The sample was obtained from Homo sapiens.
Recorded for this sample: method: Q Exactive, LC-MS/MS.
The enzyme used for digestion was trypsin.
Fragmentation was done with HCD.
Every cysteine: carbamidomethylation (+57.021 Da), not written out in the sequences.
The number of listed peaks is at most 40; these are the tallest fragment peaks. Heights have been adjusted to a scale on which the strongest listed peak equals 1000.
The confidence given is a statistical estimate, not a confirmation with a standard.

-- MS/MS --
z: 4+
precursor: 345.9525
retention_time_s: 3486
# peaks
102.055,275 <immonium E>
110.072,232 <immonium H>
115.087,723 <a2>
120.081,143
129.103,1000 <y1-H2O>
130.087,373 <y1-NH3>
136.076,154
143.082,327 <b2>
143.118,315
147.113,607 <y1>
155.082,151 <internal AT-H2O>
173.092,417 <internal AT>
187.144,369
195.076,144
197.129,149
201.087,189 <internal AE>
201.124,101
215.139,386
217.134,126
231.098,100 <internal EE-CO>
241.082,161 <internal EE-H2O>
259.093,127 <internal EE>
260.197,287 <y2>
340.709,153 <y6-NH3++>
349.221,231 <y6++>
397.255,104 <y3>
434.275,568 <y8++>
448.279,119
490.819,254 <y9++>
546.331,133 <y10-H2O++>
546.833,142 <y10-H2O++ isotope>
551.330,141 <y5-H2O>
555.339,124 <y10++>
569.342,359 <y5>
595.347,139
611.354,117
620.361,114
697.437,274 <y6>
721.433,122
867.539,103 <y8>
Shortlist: {"AAEEIGIKATHIK": 0.99}
PTMs: none; Molecular formula: C61H105N17O19; Theoretical neutral mass: 1379.7773 Da; Precursor mass error: +2.6 ppm; Share of listed intensity explained: 75%; Cleavages seen: 9 of 12; Species: Homo sapiens; Order not shown by the fragments: G6-I7, A9-T10